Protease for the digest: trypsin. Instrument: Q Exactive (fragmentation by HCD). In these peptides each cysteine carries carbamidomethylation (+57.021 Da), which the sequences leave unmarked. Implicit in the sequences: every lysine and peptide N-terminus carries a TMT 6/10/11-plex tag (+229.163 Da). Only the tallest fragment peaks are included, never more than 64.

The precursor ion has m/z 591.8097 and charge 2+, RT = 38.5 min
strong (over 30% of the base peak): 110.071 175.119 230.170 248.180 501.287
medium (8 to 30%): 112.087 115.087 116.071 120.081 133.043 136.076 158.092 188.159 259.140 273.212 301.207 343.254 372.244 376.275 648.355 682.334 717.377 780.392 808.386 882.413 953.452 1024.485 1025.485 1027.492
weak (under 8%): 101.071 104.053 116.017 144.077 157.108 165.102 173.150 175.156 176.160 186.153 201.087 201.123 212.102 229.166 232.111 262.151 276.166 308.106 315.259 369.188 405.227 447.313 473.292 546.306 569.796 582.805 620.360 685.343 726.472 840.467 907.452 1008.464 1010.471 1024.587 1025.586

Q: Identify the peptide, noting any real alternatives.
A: AAEFCVTR
Probability: 0.99
Other possibilities: n/a

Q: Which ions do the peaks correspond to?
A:
- imm(R-NH3), 112.087
- imm(F), 120.081
- imm(C(cam)), 133.043
- y1-H2O, 157.108
- y1-NH3, 158.092
- y1, 175.119
- whole tag, 230.170
- y2-NH3, 259.140
- a1, 273.212
- y2, 276.166
- b1, 301.207
- b2, 372.244
- a3, 473.292
- b3, 501.287
- precursor-H2O 2+, 582.805
- a4, 620.360
- b4, 648.355
- y5, 682.334
- a5, 780.392
- b5, 808.386
- y7, 882.413
- b6, 907.452